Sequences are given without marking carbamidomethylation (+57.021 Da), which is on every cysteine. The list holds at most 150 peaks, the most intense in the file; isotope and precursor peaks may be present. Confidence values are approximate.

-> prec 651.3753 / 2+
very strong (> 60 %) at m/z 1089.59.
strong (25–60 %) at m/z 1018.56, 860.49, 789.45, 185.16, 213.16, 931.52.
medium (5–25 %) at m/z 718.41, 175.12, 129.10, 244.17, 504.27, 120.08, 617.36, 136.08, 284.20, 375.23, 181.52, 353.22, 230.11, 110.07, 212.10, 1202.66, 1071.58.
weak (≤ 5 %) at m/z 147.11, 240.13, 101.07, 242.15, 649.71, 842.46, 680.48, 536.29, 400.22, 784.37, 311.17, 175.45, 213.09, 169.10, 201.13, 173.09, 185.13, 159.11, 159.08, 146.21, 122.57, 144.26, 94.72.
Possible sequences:
1) VLASAAATLESLR, 99%
Modifications: none
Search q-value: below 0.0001
Observed mass: 1300.736 Da
Order not shown by the fragments: V1-L2, S11-L12
Matched peaks:
internal AS: 159.08
internal AT: 173.09
y1: 175.12
internal LA: 185.13
a2: 185.16
internal SL: 201.13
internal ASA-H2O: 212.10
b2: 213.16
internal ASA: 230.11
b3: 284.20
b4-H2O: 353.22
y3: 375.23
y4: 504.27
y11-H2O^2: 536.29
y5: 617.36
y6: 718.41
y7: 789.45
y8: 860.49
y9: 931.52
y10: 1018.56
y11-H2O: 1071.58
y11: 1089.59

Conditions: organism=Toxoplasma gondii ME49. enzyme=trypsin. Instrument for these spectra: Orbitrap Eclipse.